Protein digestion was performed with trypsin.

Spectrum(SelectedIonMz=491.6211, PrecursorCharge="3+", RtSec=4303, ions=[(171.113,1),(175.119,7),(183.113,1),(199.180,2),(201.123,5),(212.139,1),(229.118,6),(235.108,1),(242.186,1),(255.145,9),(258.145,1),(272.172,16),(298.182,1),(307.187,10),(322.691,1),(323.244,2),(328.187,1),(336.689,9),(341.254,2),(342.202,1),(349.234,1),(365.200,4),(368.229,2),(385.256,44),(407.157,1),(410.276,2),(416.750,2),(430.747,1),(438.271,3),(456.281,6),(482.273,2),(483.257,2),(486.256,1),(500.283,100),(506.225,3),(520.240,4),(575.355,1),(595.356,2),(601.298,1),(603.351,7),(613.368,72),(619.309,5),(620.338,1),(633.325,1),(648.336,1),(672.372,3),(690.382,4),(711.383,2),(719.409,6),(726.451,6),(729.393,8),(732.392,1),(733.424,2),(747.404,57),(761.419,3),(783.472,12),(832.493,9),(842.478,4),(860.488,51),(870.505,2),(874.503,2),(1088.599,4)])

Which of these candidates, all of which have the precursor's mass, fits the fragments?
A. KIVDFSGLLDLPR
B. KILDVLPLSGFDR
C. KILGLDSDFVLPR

Choose A, KIVDFSGLLDLPR. b and y ions that find a matching peak: 18 for A, 2 for B and 6 for C.

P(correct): 0.99
Fragment matches: internal GL 171.113 | y1 175.119 | internal LD-28 201.123 | internal LD 229.118 | internal FS 235.108 | b2 242.186 | y2-17 255.145 | internal SGL 258.145 | y2 272.172 | y5-18(2+) 298.182 | y5(2+) 307.187 | b3-18 323.244 | internal IVD 328.187 | b6-18(2+) 336.689 | b3 341.254 | internal LLD 342.202 | b7-18(2+) 365.200 | y3-17 368.229 | y3 385.256 | internal DFSG 407.157 | b8(2+) 430.747 | b4-18 438.271 | b4 456.281 | y4-18 482.273 | y4-17 483.257 | y4 500.283 | a5 575.355 | y5-18 595.356 | b5 603.351 | y5 613.368 | b6-18 672.372 | b6 690.382 | a7 719.409 | y6 726.451 | b7-18 729.393 | b7 747.404 | y7 783.472 | a8 832.493 | b8-18 842.478 | b8 860.488 | y8 870.505 | b10 1088.599